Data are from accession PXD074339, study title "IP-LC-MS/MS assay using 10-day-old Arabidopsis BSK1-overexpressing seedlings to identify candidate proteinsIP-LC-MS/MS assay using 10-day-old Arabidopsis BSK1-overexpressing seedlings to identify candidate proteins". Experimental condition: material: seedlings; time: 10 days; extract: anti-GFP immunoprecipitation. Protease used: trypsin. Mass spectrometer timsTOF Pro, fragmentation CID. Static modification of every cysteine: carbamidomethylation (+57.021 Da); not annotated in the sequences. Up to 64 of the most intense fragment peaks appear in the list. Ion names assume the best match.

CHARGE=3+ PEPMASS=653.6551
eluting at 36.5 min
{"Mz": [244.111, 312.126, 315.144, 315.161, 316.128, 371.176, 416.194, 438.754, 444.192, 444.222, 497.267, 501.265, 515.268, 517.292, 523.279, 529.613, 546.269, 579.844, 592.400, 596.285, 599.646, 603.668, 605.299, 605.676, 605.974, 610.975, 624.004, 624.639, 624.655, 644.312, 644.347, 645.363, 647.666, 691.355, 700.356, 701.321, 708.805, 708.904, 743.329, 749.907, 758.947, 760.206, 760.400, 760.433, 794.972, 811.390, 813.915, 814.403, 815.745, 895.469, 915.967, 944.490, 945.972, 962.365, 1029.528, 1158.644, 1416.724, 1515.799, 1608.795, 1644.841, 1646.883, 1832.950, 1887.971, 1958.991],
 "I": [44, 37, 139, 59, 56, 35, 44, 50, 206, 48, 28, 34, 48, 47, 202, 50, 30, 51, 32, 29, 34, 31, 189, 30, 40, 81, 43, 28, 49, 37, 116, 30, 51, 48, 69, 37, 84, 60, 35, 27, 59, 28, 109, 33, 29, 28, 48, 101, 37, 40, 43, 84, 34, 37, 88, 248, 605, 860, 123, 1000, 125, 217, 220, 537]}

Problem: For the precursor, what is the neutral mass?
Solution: 1957.943 Da, obtained as 3 × (m/z − 1.00728).

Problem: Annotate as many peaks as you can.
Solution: 517.29 is y4+; 523.28 is y9++; 1158.64 is y10+ +L; 644.35 is y11++ +E; 1416.72 is y12+ +E; 1515.80 is y13+ +V; 1644.84 is y14+ +E; 915.97 is y15++ +W; 610.98 is y15+++; 1887.97 is y16+ +G; 944.49 is y16++; 315.14 is b3+ +AGW; 444.19 is b4+ +E; 700.36 is y12-NH3++; 813.92 is y14-H2O++; 814.40 is y14-NH3++; 647.67 is p-H2O+++; 1958.99 is p+; 244.11 is int GW

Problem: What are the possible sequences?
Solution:
1. AGWEVEELGIDKDGRER	high